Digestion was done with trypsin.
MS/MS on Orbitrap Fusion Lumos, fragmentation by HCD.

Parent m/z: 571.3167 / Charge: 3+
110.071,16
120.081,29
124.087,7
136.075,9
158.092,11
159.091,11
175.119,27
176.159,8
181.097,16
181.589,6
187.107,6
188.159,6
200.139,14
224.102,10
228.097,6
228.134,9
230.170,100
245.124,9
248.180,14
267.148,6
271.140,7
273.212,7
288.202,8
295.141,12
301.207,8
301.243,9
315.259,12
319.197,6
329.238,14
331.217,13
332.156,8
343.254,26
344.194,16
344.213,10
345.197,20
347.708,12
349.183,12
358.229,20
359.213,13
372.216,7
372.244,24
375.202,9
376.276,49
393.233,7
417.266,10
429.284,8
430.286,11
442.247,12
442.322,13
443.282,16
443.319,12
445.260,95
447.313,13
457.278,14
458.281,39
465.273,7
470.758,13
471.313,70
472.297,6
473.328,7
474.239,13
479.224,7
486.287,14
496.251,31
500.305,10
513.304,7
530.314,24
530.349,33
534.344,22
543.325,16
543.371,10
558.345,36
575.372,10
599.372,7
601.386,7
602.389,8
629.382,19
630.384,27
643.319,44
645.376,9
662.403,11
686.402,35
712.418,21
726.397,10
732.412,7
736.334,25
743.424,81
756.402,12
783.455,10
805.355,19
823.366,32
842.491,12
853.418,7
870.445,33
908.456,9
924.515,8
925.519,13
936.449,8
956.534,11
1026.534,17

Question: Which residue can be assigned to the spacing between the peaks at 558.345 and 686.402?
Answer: The distance between the peaks is 128.057, which fits the residue mass of glutamine (Q), 128.059.

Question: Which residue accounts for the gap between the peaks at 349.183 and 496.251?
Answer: With a residue mass of 147.068, phenylalanine (F) matches the gap of 147.068.

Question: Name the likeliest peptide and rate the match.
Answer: [+229.1629]-TNIQGVNLFFSSR
Confidence in the match: 99%

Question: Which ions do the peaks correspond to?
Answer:
175.12	y1
349.18	y3
496.25	y4
643.32	y5
756.40	y6
870.45	y7
1026.53	y9
331.22	b1
445.26	b2
558.35	b3
686.40	b4
743.42	b5
842.49	b6
956.53	b7
158.09	y1-NH3
245.12	y2-NH3
332.16	y3-NH3
479.22	y4-NH3
853.42	y7-NH3
726.40	b5-NH3
417.27	a2
530.35	a3
271.14	internal GVN
375.20	internal NLF
120.08	imm(F)
230.17	intact tag

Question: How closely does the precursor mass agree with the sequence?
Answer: The calculated value is m/z 571.3158, and the resulting error is +1.6 ppm.

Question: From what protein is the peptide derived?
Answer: C4a anaphylatoxin (A0A8D1JAI8), residues 125 to 137 (shared; other genes: 39).